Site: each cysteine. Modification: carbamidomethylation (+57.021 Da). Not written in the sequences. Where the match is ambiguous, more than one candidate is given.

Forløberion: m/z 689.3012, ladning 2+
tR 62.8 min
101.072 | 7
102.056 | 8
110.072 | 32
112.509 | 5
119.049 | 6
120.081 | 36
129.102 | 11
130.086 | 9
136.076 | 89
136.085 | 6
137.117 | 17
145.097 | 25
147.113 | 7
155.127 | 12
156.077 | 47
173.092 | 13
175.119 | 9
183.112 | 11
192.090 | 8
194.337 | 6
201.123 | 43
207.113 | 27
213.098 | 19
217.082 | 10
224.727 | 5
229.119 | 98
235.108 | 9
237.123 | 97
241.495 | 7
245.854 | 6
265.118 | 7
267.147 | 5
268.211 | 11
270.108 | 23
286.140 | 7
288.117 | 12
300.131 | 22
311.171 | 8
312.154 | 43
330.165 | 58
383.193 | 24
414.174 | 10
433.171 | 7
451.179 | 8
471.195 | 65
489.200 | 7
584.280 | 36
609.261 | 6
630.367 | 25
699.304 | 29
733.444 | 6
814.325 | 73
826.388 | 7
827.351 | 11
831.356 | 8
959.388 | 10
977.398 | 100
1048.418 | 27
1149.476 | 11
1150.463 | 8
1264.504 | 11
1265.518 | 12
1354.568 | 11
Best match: LDTAYDDLGNSGH (0.99)
Precursor error: +2.5 ppm; Explained intensity: 72%; Bond coverage: 12 of 12; Protein match: Dipeptidyl peptidase 1 (CTSC, P53634); Position in protein: 71-83; Precursor neutral mass: 1376.588 Da; Order taken from the database: none
Annotation: 156.077 y1 +H | 213.098 y2 +G | 300.131 y3 +S | 414.174 y4 +N | 471.195 y5 +G | 584.280 y6 +L | 699.304 y7 +D | 814.325 y8 +D | 977.398 y9 +Y | 489.200 y9(2+) | 1048.418 y10 +A | 1149.476 y11 +T | 1264.504 y12 +D | 229.119 b2 +LD | 330.165 b3 +T | 959.388 y9-H2O | 312.154 b3-H2O | 383.193 b4-H2O | 201.123 a2 | 145.097 internal-TA-CO | 173.092 internal-TA | 207.113 internal-AY-CO | 217.082 internal-DT | 235.108 internal-AY | 270.108 internal-DTA-H2O | 286.140 internal-DLG | 288.117 internal-DTA | 451.179 internal-DTAY | 110.072 H immonium | 136.076 Y immonium | 1265.518 y12 isotope

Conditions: The sample material stems from Homo sapiens. FFPE slices deparaffinised, lysed in SDS/DTT, mixed with super-SILAC standard, FASP trypsin digestion, six-fraction SAX (pH 11–3), C18 StageTips; nanoLC on 50 cm C18 column, Q Exactive data-dependent HCD (top10 batch 1, top5 batch 2). Conditions of this sample: material: formalin-fixed paraffin-embedded tumor tissue; clinical group: diffuse large B-cell lymphoma; mixed: patient tumor and super-SILAC cell line standard; extract: tryptic peptides, strong anion exchange fractionation. The experiment used HCD for fragmentation.